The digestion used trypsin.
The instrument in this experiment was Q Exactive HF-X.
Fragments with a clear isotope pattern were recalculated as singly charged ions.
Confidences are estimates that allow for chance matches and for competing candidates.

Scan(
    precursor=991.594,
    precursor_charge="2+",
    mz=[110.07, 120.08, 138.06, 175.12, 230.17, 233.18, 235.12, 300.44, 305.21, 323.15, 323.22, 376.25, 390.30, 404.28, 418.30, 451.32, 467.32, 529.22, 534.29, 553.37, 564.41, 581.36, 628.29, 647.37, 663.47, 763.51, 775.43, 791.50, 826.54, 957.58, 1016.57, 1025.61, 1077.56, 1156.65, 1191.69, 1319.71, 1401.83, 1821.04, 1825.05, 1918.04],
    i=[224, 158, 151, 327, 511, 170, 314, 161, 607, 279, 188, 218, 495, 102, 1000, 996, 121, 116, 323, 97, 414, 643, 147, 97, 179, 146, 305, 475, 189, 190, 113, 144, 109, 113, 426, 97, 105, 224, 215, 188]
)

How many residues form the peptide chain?
Residue count: 11.

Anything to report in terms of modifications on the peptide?
Yes; a TMTpro tag on the N-terminus and a TMTpro tag on K11.

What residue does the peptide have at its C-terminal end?
K, lysine.

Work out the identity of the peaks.
y1 +K[TMTpro] 451.32, y2 +I 564.41, y3 +V 663.47, y4 +Y 826.54, y5 +M 957.58, y7 +PH 1191.69, y9 +PL 1401.83, b1 +[TMTpro]-I 418.30, b2 +Y 581.36, b4 +PL 791.50, b6 +PH 1025.61, b7 +M 1156.65, b8 +Y 1319.71, a1 390.30, a2 553.37, a4 763.51, int. PH 235.12, int. PHMY 529.22, int. PHMYV 628.29, Imm-H 110.07, tag ion 305.21

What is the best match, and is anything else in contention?
[TMTpro]-IYPLPHMYVIK[TMTpro]
Confidence in the match: 99%
Alternatives: none close

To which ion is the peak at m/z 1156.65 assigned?
At m/z 1156.65 the ion is b7, which denotes the first 7 residues (IYPLPHM), charge 1+.

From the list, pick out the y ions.
y1, y2, y3, y4, y5, y7 and y9.

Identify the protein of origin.
Succinate dehydrogenase [ubiquinone] iron-sulfur subunit, mitochondrial (SDHB, P21912), residues 127 to 137.